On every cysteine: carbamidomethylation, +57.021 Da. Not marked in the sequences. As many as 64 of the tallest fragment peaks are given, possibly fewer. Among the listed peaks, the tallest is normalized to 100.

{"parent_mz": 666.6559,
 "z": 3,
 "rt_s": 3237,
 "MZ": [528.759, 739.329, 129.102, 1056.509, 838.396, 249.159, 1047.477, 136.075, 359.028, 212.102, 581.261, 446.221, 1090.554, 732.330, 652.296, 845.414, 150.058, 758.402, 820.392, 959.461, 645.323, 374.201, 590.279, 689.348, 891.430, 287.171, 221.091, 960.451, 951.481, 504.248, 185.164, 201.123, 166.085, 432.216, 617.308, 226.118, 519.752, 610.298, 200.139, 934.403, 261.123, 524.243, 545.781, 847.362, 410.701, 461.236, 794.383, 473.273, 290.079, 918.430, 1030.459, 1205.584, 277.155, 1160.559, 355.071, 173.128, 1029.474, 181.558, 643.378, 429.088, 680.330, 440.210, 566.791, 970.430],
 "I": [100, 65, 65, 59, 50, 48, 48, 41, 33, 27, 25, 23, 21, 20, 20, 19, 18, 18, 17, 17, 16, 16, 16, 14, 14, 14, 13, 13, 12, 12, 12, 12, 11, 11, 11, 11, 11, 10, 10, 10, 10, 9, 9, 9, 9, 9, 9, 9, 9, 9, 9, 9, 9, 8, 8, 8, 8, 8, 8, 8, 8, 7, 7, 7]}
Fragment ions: 150.058 is y1 | 173.128 is a2 | 201.123 is b2 | 287.171 is internal SAK | 374.201 is internal SAKS | 410.701 is y8-H2O^2+ | 524.243 is b9^2+ | 581.261 is y5 | 643.378 is b6 | 652.296 is y6 | 739.329 is y7 | 758.402 is b7 | 820.392 is y8-H2O | 838.396 is y8 | 918.430 is b8 | 951.481 is y9 | 1029.474 is b9-H2O | 1030.459 is b9-NH3 | 1047.477 is b9 | 1160.559 is b10
Possible sequences: {"LSKNSLDCEIVSAKSSEM": 0.99}
Mods: only the fixed ones; Molecular formula: C81H140N22O32S2; Explained intensity: 32%; From protein: Adenylyl cyclase-associated protein 1 (CAP1, Q01518); Termini: one end was not made by the enzyme; Order taken from the database: L1-S2, K3-L6, K14-E17

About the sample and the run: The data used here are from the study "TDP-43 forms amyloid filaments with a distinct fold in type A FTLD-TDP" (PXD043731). The analysed material came from Homo sapiens. The study determines cryo-EM structures of assembled TDP-43 filaments from prefrontal cortex of individuals with type A FTLD-TDP. Mass spectrometry of the sarkosyl-insoluble, pronase-treated filament fraction was used to identify post-translational modifications of assembled TDP-43. The two runs are STAGE-tip fractions of chymotryptic digests; there is no control group. Proteins were proteolysed with chymotrypsin. Mass spectrometer: Orbitrap Eclipse. Fragmentation method: HCD.